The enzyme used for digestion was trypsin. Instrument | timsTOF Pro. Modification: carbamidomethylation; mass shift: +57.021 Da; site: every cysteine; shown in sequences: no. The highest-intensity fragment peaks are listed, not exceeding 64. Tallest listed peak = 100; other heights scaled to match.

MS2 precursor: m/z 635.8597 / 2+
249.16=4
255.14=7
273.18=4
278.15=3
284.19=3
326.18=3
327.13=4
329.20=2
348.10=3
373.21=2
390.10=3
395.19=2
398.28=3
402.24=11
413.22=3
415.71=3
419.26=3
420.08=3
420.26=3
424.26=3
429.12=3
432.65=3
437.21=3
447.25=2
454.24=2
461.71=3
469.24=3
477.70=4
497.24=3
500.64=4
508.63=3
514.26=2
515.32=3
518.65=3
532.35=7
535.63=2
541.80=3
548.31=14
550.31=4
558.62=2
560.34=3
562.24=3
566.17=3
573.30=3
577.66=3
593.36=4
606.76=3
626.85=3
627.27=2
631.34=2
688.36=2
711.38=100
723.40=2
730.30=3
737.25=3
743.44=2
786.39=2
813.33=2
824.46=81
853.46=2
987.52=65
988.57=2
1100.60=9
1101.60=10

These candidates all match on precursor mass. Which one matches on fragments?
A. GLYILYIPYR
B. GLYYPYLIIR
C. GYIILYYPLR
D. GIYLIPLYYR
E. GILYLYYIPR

It is E, GILYLYYIPR. Count of matched b and y ions: 6 for A, 2 for B, 5 for C, 4 for D and 8 for E.

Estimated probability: 0.99
Matched peaks:
255.14 → y(2)-NH3
284.19 → b(3)
327.13 → internal YY
548.31 → y(4)
560.34 → b(5)
626.85 → prec-H2O++
711.38 → y(5)
723.40 → b(6)
824.46 → y(6)
987.52 → y(7)
1100.60 → y(8)
1101.60 → y(8) isotope